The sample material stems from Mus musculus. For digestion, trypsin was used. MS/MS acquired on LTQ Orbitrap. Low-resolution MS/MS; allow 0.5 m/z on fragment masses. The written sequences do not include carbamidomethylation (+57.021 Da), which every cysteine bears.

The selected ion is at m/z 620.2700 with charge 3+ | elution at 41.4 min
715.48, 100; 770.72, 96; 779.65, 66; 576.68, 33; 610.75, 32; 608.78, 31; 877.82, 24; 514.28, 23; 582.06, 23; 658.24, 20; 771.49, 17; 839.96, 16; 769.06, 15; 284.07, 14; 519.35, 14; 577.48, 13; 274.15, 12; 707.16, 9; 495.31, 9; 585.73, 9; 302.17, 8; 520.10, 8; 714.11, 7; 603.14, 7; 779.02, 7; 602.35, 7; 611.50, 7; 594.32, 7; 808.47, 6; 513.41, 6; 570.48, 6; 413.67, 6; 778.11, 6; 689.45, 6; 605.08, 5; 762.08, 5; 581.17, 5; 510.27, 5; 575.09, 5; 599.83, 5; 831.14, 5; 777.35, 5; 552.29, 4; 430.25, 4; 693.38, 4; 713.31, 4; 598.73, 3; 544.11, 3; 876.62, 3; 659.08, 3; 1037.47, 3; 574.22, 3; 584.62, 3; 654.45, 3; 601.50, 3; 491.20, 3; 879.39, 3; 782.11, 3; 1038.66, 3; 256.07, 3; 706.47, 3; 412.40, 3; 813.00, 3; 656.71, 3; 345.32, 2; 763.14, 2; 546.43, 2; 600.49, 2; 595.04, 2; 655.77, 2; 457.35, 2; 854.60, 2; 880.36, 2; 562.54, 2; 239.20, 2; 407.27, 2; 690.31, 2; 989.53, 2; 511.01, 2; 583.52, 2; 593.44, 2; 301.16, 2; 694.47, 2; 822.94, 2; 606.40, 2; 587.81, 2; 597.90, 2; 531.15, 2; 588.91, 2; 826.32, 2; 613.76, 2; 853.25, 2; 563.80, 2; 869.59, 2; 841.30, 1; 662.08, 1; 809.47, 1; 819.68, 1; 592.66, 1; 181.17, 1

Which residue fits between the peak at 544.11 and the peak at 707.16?
The step is 163.05; tyrosine (Y) has residue mass 163.06 and matches it.

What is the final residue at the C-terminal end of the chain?
Arginine, i.e. R.

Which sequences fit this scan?
  DWQNYYYHHQQDR[Label:13C(6)], 99%

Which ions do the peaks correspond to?
y10++ at 715.48, y11++ at 779.65, y8++ at 576.68, y12+++ at 582.06, y9++ at 658.24, b12++ at 839.96, b2-H2O+ at 284.07, a2+ at 274.15, b5+ at 707.16, y7++ at 495.31, b8++ at 585.73, b2+ at 302.17, y6++ at 413.67, y4+ at 552.29, b3+ at 430.25, b4+ at 544.11, b9++ at 654.45

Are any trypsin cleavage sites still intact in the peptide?
None were missed.

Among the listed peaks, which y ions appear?
y4, y6, y7, y8, y9, y10, y11 and y12.

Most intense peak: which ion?
m/z 715.48 is due to y10++, that is, the last 10 residues (NYYYHHQQDR), charge 2+.